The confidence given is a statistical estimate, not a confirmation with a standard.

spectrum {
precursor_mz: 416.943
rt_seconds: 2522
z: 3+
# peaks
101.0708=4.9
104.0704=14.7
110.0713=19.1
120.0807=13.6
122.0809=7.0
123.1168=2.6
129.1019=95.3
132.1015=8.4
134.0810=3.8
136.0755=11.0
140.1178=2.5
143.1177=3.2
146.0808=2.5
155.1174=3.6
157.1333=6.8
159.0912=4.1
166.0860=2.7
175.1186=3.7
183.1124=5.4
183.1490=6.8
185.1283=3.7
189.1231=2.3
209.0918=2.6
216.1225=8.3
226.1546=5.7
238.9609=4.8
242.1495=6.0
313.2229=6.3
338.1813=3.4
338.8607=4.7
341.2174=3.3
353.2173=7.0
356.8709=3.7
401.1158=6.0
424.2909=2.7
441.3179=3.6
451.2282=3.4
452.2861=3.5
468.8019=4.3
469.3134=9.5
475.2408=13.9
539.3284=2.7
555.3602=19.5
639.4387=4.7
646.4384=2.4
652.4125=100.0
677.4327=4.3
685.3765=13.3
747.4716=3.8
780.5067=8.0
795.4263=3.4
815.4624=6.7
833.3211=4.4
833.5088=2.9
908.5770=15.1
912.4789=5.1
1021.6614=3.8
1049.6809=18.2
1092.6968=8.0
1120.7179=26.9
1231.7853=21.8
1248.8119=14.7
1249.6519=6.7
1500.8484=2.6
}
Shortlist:
* KAIGVKPPRGIL (high)
Mods: none | Molecular formula: C58H105N17O13 | Theoretical neutral mass: 1247.8078 Da | Cleavages seen: 7 of 11 | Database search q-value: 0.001 | Organism: Homo sapiens | Precursor neutral mass: 1247.807 Da | Stretches of unproven order: G4-V5, P8-I11
Peak labels:
- 132.1015: y1+
- 183.1124: b2-NH3+
- 226.1546: b5-H2O++
- 242.1495: int AIG
- 313.2229: b3+
- 341.2174: int AIGV
- 353.2173: b4-NH3+
- 441.3179: a5+
- 452.2861: b5-NH3+
- 468.8019: y9++
- 469.3134: b5+
- 555.3602: y5+
- 652.4125: y6+
- 677.4327: b7-NH3+
- 780.5067: y7+
- 1049.6809: y10+
- 1120.7179: y11+
- 1248.8119: precursor+

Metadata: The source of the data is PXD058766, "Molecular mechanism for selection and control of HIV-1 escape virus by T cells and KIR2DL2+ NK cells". Organisms in this study: Homo sapiens and Human immunodeficiency virus 1. HLA class I-peptide complexes immunoprecipitated with W6/32 from infected cells, acid-eluted, RP-HPLC pre-fractionated into odd/even pools; nanoLC C18 60 min gradient, Q Exactive HF-X DDA, HCD. Conditions of this sample: strain: CD4.221-C*12:02; material: B lymphoblastoid cells; treatment: HIV-1 NL4-3 infection; genotype: virus wild type; time: 3 days post infection; extract: HLA class I peptides (W6/32 immunoprecipitation); fraction: odd fraction pool. These peptides were analyzed without prior protease digestion.